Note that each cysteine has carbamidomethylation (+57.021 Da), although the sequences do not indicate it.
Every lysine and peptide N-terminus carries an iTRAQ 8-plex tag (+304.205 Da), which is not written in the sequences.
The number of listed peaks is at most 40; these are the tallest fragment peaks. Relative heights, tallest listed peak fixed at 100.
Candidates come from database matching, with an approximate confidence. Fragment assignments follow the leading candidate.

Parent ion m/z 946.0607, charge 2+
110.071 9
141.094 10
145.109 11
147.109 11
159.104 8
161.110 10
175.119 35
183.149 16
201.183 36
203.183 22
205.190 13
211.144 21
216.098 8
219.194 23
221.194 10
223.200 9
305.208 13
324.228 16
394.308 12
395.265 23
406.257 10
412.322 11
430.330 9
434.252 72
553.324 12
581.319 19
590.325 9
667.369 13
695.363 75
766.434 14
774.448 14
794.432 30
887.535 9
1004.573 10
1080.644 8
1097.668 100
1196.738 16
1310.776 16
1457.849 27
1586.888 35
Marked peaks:
- y1, 175.119
- internal-PI-CO, 183.149
- internal-PI, 211.144
- internal-SQ, 216.098
- internal-PII, 324.228
- internal-PIIA, 395.265
- a1, 406.257
- b1, 434.252
- a2, 553.324
- b2, 581.319
- y5, 590.325
- a3, 667.369
- b3, 695.363
- y7, 774.448
- b4, 794.432
- y8, 887.535
- b6, 1004.573
- y10-NH3, 1080.644
- y10, 1097.668
- y11, 1196.738
- y12, 1310.776
- y13, 1457.849
Assignment: EFNVPIIALSQLSR
Confidence: 0.90
Also possible: none
Modified residues: only the fixed ones | Elemental formula: C79[13C]7H143N22[15N]O24 | Monoisotopic mass: 1890.0882 Da | Backbone bonds with an ion: 8 of 13 | Protein's organism: Phaeodactylum tricornutum | Order not fixed by the main ion series: P5-I6, A8-L9, S10-S13

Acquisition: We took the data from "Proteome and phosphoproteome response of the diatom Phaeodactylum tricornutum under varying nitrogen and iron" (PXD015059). Sample origin: Phaeodactylum tricornutum. The sample: material: cells. For digestion, trypsin was used. Data acquired on LTQ Orbitrap Velos.